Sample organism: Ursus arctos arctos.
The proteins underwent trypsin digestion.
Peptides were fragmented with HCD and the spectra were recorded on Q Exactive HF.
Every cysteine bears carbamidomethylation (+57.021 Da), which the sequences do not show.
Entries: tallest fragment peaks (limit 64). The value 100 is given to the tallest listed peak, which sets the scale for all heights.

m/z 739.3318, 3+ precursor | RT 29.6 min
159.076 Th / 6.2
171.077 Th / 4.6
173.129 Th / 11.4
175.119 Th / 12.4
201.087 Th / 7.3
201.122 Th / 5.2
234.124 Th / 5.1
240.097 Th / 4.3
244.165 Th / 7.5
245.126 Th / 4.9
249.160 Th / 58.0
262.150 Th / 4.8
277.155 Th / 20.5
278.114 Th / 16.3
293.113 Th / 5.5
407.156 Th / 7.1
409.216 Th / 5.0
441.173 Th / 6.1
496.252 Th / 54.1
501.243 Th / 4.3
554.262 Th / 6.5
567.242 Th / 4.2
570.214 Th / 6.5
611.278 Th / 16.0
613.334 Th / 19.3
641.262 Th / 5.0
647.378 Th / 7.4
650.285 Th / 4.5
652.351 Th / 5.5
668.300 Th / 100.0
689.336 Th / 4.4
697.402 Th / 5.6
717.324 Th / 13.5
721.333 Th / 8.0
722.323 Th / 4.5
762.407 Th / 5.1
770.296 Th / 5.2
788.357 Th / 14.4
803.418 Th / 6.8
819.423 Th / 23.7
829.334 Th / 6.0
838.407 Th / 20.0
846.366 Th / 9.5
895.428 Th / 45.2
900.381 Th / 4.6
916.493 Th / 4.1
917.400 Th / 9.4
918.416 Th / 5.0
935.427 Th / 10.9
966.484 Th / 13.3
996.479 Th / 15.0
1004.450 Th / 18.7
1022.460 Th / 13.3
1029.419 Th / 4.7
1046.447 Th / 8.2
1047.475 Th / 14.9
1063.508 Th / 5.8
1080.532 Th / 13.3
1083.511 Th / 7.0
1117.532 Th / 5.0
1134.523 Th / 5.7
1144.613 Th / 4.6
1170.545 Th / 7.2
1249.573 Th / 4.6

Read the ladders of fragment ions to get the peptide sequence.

Neutral precursor mass: 2214.974 Da, from m/z 739.3318 at charge 3+.

y ladder, starting at 19.018 for water plus a proton, read from the C-terminus:
y1 175.119: +156.101 = R
y2 262.150: +87.031 = S
y3 409.216: +147.066 = F
y4 496.252: +87.036 = S
y5 611.278: +115.026 = D
y6 668.300: +57.022 = G
y8 838.407: +170.107 = maybe A + V, or G + L/I; order not shown
y9 895.428: +57.021 = G
y10 996.479: +101.051 = T
y11 1083.511: +87.032 = S
y12 1170.545: +87.034 = S
Last y -> MH+ (whole peptide): 1045.44 = unidentified residues

b series, read from the N-terminus, beginning at a proton (1.007):
b2 277.155: +276.148 = maybe L/I + Y; order not shown
b4 554.262: +277.107 = maybe N + Y; order not shown
b5 717.324: +163.062 = Y
b6 846.366: +129.042 = E
b7 917.400: +71.034 = A
b8 1046.447: +129.047 = E

These steps get as far as (276.148 Da)(277.107 Da)YEAESSTG(170.107 Da)GDSFSR, leaving the gaps open.

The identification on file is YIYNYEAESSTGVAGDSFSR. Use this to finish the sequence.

Gap 276.148 -> YI (276.147)
Gap 277.107 -> YN (277.106)
Gap 170.107 -> VA (170.106)
Its calculated mass is 2214.971 Da, and the precursor gives 2214.974.

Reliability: 0.99
Assigned peaks: 175.119 (y(1)) | 262.150 (y(2)) | 409.216 (y(3)) | 496.252 (y(4)) | 611.278 (y(5)) | 668.300 (y(6)) | 838.407 (y(8)) | 895.428 (y(9)) | 996.479 (y(10)) | 1083.511 (y(11)) | 1170.545 (y(12)) | 277.155 (b(2)) | 554.262 (b(4)) | 717.324 (b(5)) | 846.366 (b(6)) | 917.400 (b(7)) | 1046.447 (b(8)) | 245.126 (y(2)-NH3) | 721.333 (y(7)-H2O) | 829.334 (b(6)-NH3) | 900.381 (b(7)-NH3) | 1029.419 (b(8)-NH3) | 249.160 (a(2)) | 159.076 (int(TG)) | 201.087 (int(EA)) | 278.114 (int(YN)) | 293.113 (int(YE)) | 407.156 (int(NYE))